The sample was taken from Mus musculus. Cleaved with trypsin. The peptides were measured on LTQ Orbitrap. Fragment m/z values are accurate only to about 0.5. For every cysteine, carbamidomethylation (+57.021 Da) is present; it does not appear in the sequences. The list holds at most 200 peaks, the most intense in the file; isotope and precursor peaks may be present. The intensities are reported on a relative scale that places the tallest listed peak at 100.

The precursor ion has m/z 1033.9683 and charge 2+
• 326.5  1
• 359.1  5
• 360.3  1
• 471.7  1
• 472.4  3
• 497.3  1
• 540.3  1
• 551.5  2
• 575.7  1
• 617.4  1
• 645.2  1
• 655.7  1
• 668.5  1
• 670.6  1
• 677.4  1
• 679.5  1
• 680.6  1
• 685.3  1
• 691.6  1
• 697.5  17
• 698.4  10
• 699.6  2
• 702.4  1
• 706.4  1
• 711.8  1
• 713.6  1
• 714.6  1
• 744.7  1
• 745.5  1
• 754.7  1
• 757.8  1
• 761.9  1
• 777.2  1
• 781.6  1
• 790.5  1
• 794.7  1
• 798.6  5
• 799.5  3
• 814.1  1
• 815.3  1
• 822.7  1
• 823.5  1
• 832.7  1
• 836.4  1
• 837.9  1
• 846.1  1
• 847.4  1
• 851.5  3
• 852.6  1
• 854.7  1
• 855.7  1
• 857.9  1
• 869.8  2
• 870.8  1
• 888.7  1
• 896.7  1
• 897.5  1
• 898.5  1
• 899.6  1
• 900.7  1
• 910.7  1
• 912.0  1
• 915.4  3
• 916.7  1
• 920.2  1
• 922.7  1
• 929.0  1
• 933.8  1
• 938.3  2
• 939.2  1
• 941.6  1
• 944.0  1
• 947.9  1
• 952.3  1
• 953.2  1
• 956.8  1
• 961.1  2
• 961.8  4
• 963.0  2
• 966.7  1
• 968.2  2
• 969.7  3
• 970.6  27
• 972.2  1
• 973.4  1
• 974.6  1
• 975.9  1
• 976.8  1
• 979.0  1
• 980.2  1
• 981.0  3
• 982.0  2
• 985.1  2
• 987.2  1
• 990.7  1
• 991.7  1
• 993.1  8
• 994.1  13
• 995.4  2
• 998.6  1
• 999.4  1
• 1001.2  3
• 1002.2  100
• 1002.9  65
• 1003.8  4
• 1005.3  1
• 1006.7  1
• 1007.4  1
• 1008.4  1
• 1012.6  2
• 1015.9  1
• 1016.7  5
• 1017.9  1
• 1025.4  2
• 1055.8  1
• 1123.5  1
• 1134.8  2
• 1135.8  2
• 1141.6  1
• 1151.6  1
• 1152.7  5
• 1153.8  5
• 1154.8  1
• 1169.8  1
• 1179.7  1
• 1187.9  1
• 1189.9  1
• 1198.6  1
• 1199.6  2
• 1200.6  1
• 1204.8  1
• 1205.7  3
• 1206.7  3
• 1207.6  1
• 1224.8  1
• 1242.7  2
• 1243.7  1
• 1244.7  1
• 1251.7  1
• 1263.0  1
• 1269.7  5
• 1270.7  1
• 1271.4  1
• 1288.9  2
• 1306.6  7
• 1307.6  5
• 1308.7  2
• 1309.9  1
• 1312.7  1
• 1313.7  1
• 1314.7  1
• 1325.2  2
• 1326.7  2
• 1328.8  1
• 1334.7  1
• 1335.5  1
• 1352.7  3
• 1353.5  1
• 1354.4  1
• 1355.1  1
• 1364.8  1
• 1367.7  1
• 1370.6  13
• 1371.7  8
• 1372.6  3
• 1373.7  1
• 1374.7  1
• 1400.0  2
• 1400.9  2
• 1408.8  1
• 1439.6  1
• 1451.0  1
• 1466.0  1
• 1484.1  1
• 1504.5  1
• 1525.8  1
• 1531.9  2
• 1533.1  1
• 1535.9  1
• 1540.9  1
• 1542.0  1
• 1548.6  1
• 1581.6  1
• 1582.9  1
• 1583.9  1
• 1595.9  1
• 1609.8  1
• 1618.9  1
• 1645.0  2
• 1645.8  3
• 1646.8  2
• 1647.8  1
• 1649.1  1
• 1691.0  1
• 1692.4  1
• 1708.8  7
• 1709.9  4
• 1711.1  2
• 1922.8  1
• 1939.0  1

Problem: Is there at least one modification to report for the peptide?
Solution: Yes, the peptide is modified: oxidation on M4 and oxidation on M6.

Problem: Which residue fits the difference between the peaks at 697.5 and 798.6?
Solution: A difference of 101.1 is observed; it matches threonine (T), residue mass 101.0.

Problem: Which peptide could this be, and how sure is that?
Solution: KGSM[Oxidation]TM[Oxidation]SCPWATPQLPDK, probability 99%

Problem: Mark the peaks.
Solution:
- y3, 359.1
- y4, 472.4
- y6, 697.5
- y7, 798.6
- y10, 1152.7
- b8, 915.4
- b11, 1269.7
- b12, 1370.6
- b15, 1708.8
- y8-H2O, 851.5
- y10-H2O, 1134.8
- b12-H2O, 1352.7
- y3 M+1, 360.3
- y6 M+1, 698.4
- y7 M+1, 799.5
- y8-H2O M+1, 852.6
- y10-H2O M+1, 1135.8
- y10 M+1, 1153.8
- b11 M+1, 1270.7
- b12-H2O M+1, 1353.5
- b12 M+1, 1371.7
- b15 M+1, 1709.9

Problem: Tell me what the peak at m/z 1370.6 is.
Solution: m/z: 1370.6 | Ion: b12 | Description: the first 12 residues (KGSMTMSCPWAT), charge 1+